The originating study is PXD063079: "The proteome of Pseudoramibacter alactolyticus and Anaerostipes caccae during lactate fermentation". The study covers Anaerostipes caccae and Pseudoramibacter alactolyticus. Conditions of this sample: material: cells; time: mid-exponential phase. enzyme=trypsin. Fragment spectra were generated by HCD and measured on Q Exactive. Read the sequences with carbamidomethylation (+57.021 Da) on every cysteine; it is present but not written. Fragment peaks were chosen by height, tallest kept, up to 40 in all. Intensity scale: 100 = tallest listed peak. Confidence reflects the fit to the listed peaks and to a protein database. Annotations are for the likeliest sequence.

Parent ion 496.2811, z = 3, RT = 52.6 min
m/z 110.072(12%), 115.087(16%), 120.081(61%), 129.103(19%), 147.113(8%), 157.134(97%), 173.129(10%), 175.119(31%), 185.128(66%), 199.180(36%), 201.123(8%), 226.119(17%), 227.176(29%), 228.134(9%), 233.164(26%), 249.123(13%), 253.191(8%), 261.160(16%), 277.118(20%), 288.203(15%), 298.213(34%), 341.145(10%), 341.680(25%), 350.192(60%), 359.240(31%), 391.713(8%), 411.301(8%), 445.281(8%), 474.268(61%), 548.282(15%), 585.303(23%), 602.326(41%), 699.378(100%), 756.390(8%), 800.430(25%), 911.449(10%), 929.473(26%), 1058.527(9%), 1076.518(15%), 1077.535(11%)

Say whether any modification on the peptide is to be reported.
Nope.

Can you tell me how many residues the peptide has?
The peptide has 13 residues.

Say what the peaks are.
175.12,y1 +R
288.20,y2 +L
359.24,y3 +A
474.27,y4 +D
602.33,y5 +Q
699.38,y6 +P
350.19,y6++
800.43,y7 +T
929.47,y8 +E
185.13,b2 +AL
298.21,b3 +L
411.30,b4 +L
585.30,y5-NH3
341.68,y6-NH3++
391.71,y7-H2O++
911.45,y8-H2O
1058.53,y9-H2O
157.13,a2
199.18,int LL-CO
226.12,int PQ
227.18,int LL
233.16,int LF-CO
249.12,int FE-CO
261.16,int LF
277.12,int FE
341.15,int PQD
120.08,immonium F

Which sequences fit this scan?
1. ALLLFETPQDALR - almost certain

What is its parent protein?
PTS system mannose-specific EIIAB component (ANACAC_03618, B0MJ13, Anaerostipes caccae), residues 242 to 254.

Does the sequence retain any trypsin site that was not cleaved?
The peptide contains none.